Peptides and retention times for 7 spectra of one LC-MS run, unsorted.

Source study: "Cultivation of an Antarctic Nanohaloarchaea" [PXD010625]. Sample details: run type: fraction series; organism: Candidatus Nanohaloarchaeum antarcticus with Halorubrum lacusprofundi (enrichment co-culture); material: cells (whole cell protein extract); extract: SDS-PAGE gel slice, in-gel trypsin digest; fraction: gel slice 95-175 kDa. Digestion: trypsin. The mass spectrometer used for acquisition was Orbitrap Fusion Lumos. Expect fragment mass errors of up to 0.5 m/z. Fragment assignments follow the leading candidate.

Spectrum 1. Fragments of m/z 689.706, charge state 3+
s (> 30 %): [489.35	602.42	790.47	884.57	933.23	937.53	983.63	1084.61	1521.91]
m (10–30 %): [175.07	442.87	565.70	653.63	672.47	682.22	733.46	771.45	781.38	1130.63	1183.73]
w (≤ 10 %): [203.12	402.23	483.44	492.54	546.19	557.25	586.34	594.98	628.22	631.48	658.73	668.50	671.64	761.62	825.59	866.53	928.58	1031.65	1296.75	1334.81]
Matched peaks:
m/z 175.07: y1+ or a2+
m/z 203.12: b2+
m/z 402.23: y3+
m/z 442.87: b9++
m/z 483.44: b10-H2O++
m/z 489.35: y4+
m/z 492.54: b10++
m/z 546.19: b6+
m/z 565.70: b11++
m/z 602.42: y5+
m/z 733.46: y6+
m/z 761.62: y13++
m/z 771.45: b8+
m/z 781.38: b15-H2O++ or b15-NH3++
m/z 790.47: y7+
m/z 825.59: y14++
m/z 866.53: b9-H2O+
m/z 884.57: b9+
m/z 933.23: y17++
m/z 937.53: y8+
m/z 983.63: b10+ or y18++
m/z 1084.61: y9+
m/z 1130.63: b11+
m/z 1183.73: y10+
m/z 1296.75: y11+
m/z 1334.81: b13+
m/z 1521.91: y13+
Proposed sequence: TTGASKPQIVFFGMLSQVR
Probability: 99%
Close rivals: none
Eluted at 39.0 min

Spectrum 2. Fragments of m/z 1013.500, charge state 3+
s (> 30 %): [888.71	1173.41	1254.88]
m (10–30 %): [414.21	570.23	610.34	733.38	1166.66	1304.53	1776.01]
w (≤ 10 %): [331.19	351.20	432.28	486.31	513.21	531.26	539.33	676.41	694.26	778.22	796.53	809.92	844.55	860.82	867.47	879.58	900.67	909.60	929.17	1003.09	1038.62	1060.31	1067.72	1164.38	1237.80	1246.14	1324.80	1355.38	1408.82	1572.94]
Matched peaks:
m/z 331.19: b3+
m/z 351.20: y3+
m/z 414.21: b4-H2O+
m/z 432.28: b4+
m/z 513.21: b5-H2O+
m/z 531.26: b5+
m/z 539.33: y5+
m/z 610.34: y6+
m/z 676.41: b6-H2O+
m/z 694.26: b6+
m/z 796.53: y8+
m/z 879.58: y16-H2O++
m/z 888.71: y16++
m/z 909.60: y9+
m/z 1038.62: y10+
m/z 1060.31: y19++
m/z 1173.41: y21++
m/z 1254.88: y22++
m/z 1304.53: y23++
m/z 1776.01: y16+
Proposed sequence: TDNTVYPEDLDPRELIEELSVASTFGK
Probability: 99%
Close rivals: none
Eluted at 45.0 min

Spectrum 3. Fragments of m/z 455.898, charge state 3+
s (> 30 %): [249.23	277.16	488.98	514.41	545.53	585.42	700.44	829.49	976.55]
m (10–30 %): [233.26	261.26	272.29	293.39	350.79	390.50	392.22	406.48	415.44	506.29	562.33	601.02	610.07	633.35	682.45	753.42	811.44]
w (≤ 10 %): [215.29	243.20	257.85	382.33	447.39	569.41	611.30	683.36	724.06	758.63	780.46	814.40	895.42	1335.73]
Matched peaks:
m/z 249.23: a2+
m/z 257.85: y5++
m/z 272.29: y2+
m/z 277.16: b2+
m/z 293.39: y6++
m/z 350.79: y7++
m/z 406.48: y8-H2O++
m/z 415.44: y8++
m/z 488.98: y9++
m/z 514.41: y5+
m/z 545.53: y10++
m/z 585.42: y6+
m/z 601.02: y11-H2O++
m/z 610.07: y11++
m/z 682.45: y7-H2O+
m/z 683.36: y7-H2O+ iso1
m/z 700.44: y7+
m/z 753.42: a6+
m/z 811.44: y8-H2O+
m/z 829.49: y8+
m/z 976.55: y9+
Proposed sequence: FELFEDAGGKPR
Probability: 99%
Close rivals: none
Eluted at 31.1 min

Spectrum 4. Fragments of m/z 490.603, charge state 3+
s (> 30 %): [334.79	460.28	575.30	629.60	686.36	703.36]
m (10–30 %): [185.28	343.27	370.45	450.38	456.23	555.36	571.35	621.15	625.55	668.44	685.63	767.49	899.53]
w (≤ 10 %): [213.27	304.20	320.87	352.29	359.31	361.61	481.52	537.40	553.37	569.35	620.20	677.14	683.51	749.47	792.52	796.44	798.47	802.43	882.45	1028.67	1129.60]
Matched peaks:
m/z 185.28: a2+
m/z 213.27: b2+
m/z 304.20: y2+
m/z 334.79: b6++
m/z 343.27: y6-H2O++
m/z 352.29: y6++
m/z 450.38: y8++
m/z 460.28: y4+
m/z 553.37: b5-H2O+
m/z 571.35: b5+
m/z 575.30: y5+
m/z 629.60: y11++
m/z 668.44: b6+
m/z 686.36: y12++
m/z 703.36: y6+
m/z 749.47: b7-H2O+
m/z 767.49: b7+
m/z 802.43: y7+
m/z 882.45: y8-NH3+
m/z 899.53: y8+
m/z 1028.67: y9+
m/z 1129.60: y10+
Proposed sequence: VLKTEPVQDGVER
Probability: 99%
Close rivals: none
Eluted at 23.7 min

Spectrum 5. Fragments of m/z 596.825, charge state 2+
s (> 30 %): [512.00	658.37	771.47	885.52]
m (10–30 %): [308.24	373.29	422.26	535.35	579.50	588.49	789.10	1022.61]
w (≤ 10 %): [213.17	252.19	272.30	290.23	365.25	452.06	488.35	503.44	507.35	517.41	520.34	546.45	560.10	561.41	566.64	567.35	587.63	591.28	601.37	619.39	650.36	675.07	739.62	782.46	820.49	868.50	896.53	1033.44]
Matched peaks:
m/z 272.30: y2+
m/z 290.23: b3-H2O+
m/z 308.24: b3+
m/z 373.29: y3+
m/z 422.26: b4+
m/z 488.35: y4+
m/z 507.35: a5+
m/z 512.00: y9++
m/z 517.41: b5-H2O+
m/z 535.35: b5+
m/z 561.41: y10++
m/z 601.37: y5+
m/z 658.37: y6+
m/z 771.47: y7+
m/z 820.49: b8+
m/z 868.50: y8-NH3+
m/z 885.52: y8+
m/z 1022.61: y9+
Proposed sequence: AVHNIGLDTPR
Probability: 99%
Close rivals: none
Eluted at 25.3 min

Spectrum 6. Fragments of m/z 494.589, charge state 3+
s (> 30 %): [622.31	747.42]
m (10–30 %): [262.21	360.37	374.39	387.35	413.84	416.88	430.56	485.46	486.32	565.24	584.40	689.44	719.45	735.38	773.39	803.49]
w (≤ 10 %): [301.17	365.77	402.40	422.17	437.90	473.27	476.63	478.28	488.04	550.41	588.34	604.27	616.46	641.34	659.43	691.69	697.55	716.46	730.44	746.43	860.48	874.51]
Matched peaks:
m/z 262.21: y2+
m/z 374.39: b6++
m/z 478.28: y4+
m/z 565.24: y5+
m/z 584.40: b5+
m/z 604.27: y6-H2O+
m/z 622.31: y6+
m/z 730.44: b6-NH3+
m/z 735.38: y7+
m/z 747.42: b6+
m/z 860.48: b7+
Proposed sequence: KRPAMYIGSTDSR
Probability: 99%
Close rivals: none
Eluted at 23.2 min

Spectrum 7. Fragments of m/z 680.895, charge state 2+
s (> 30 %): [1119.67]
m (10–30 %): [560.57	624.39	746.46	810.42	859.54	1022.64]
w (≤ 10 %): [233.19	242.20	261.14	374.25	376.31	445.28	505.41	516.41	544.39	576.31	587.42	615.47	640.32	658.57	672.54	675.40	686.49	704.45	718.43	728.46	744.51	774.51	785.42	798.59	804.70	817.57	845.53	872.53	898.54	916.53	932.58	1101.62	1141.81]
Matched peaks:
m/z 242.20: b2+
m/z 376.31: y4+
m/z 505.41: y5+
m/z 560.57: y11++
m/z 576.31: y6+
m/z 587.42: a5+
m/z 615.47: b5+
m/z 624.39: y12++
m/z 675.40: y7+
m/z 686.49: b6+
m/z 728.46: y8-H2O+
m/z 746.46: y8+
m/z 785.42: b7+
m/z 859.54: y9+
m/z 1022.64: y10+
m/z 1101.62: y11-H2O+
m/z 1119.67: y11+
Proposed sequence: IKPYIAVAETAGK
Probability: 99%
Close rivals: none
Eluted at 28.1 min